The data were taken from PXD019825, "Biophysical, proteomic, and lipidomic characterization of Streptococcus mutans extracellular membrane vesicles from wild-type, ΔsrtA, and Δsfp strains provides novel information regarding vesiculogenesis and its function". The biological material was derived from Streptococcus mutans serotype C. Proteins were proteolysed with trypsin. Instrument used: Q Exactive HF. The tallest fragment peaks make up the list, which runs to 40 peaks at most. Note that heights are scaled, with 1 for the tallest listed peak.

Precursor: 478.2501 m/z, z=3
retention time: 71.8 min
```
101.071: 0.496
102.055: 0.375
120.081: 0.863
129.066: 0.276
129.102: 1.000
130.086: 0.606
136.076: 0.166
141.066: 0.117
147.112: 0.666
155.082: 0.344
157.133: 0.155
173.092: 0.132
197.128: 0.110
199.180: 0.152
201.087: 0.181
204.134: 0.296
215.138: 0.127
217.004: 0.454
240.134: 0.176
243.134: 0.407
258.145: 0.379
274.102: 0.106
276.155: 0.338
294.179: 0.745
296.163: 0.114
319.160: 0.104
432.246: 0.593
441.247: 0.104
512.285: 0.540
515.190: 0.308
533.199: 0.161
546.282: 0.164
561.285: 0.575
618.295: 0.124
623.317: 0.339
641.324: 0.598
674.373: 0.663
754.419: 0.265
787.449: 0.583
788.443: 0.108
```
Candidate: GAGTDMIIIEGVEK (almost certain, 99%)
Mods: none | Formula: C61H105N15O22S | Calculated mass: 1431.7279 Da | Share of listed intensity explained: 55% | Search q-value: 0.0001
Peaks accounted for:
mz,ion
101.071,a2
102.055,immonium E
129.066,b2
129.102,y1-H2O
130.086,y1-NH3
147.112,y1
215.138,IE-CO internal
243.134,IE internal
258.145,y2-H2O
274.102,GTD internal
276.155,y2
432.246,y4
515.190,b6-H2O
533.199,b6
561.285,y5
674.373,y6
787.449,y7